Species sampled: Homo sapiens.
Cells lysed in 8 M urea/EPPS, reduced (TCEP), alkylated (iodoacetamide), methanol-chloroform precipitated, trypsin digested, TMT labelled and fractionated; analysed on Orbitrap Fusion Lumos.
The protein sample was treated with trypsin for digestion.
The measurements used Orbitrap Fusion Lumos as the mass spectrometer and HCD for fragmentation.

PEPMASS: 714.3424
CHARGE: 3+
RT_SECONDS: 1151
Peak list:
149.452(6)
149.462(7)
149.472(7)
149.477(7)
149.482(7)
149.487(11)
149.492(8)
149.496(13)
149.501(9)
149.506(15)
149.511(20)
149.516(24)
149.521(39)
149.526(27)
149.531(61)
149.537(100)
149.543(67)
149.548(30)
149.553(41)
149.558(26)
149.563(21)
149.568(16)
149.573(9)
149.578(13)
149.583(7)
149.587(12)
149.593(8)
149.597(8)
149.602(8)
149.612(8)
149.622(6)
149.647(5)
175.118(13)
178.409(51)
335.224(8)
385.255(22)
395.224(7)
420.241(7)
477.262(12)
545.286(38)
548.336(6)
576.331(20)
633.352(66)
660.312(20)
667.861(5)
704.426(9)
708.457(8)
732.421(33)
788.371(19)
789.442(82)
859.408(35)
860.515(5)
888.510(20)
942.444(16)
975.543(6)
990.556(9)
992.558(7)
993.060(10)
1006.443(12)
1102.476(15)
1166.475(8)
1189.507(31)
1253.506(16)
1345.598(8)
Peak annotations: {"y1": 175.118, "y3": 385.255, "b1": 420.241, "b2": 477.262, "y4": 545.286, "a3": 548.336, "b3": 576.331, "b4": 633.352, "y5": 660.312, "a5": 704.426, "b5": 732.421, "y6": 788.371, "b6": 789.442, "y7": 859.408, "a7": 860.515, "b7": 888.510, "y8-CH4SO": 942.444, "b8": 975.543, "y8": 1006.443, "y9-CH4SO": 1102.476, "y9": 1166.475, "y10-CH4SO": 1189.507, "y10": 1253.506, "y12-CH4SO": 1345.598}
Putative peptide: (tmtpro)-DGVGVGVSC(cam)M(ox)AQDC(cam)PLR (99%)
Elemental formula: C80[13C]7H146N24[15N]2O30S3
Calculated monoisotopic mass: 2140.0036 Da
Share of listed intensity explained: 41%
Order not shown by the fragments: P15-L16